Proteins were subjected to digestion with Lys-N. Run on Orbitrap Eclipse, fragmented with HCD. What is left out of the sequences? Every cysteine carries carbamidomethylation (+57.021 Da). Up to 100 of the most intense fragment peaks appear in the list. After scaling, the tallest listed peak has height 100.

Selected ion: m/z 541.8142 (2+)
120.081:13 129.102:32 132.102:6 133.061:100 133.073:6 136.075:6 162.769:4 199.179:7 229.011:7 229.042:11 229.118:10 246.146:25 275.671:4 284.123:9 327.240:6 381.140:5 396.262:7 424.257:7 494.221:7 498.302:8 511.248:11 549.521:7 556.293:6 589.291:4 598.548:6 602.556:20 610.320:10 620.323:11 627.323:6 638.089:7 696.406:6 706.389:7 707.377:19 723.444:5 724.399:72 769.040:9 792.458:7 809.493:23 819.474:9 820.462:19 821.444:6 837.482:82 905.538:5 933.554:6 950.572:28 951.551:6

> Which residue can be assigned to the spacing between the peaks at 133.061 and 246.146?
Here the gap is 113.085, a match for leucine or isoleucine (L/I) with its residue mass of 113.084.

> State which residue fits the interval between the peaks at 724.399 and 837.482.
The gap amounts to 113.083; the matching residue is leucine or isoleucine (L/I) at residue mass 113.084.

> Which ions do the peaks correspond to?
- y(1) +N, 133.061
- y(2) +L, 246.146
- b(3) +KVV, 327.240
- b(5) +NG, 498.302
- b(7) +PE, 724.399
- b(8) +I, 837.482
- b(9) +L, 950.572
- y(2)-NH3, 229.118
- b(4)-NH3, 424.257
- b(7)-H2O, 706.389
- b(7)-NH3, 707.377
- b(8)-H2O, 819.474
- b(8)-NH3, 820.462
- b(9)-NH3, 933.554
- a(7), 696.406
- a(8), 809.493
- internal GPE, 284.123

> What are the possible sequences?
KVVNGPEILN (99%)

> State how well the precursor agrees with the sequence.
The theoretical value, m/z 541.8139, yields a relative error of +0.6 ppm.

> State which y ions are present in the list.
y1 and y2.

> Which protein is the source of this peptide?
Vesicle-fusing ATPase (NSF, P46459), residues 283 to 292.